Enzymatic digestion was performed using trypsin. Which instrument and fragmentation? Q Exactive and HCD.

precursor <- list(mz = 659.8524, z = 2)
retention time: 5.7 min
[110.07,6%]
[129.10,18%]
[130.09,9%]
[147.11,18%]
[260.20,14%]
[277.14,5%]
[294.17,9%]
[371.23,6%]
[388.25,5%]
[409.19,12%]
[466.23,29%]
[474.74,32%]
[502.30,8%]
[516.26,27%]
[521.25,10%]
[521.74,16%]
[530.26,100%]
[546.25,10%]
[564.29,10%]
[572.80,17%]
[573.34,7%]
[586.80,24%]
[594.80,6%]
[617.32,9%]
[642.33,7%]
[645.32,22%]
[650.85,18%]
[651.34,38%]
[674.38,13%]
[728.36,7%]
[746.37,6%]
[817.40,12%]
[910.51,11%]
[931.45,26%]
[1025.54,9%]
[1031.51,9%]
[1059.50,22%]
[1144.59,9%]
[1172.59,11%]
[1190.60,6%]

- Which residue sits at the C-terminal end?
  Lysine (K)

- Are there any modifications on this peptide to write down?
  None.

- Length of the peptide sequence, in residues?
  Number of residues: 11.

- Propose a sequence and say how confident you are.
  {"HRDHVTANQLK": "99%"}

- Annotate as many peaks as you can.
  - y_1, 147.11
- y_2, 260.20
- y_3, 388.25
- y_4, 502.30
- y_5, 573.34
- y_6, 674.38
- y_8, 910.51
- y_9, 1025.54
- b_2, 294.17
- b_3, 409.19
- b_4, 546.25
- b_5, 645.32
- b_6, 746.37
- b_7, 817.40
- b_8, 931.45
- b_8++, 466.23
- b_9, 1059.50
- b_9++, 530.26
- b_10, 1172.59
- b_10++, 586.80
- y_1-H2O, 129.10
- y_1-NH3, 130.09
- y_3-NH3, 371.23
- b_2-NH3, 277.14
- b_6-H2O, 728.36
- b_9-H2O++, 521.25
- b_9-NH3++, 521.74
- a_5, 617.32
- a_9, 1031.51
- a_10, 1144.59
- prec-H2O++, 650.85
- prec-NH3++, 651.34
- imm H, 110.07

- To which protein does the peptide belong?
  Neurobeachin (NBEA, Q8NFP9), residues 2030 to 2040.

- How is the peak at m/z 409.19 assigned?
  The ion at m/z 409.19 is b_3, corresponding to the first 3 residues (HRD), charge 1+.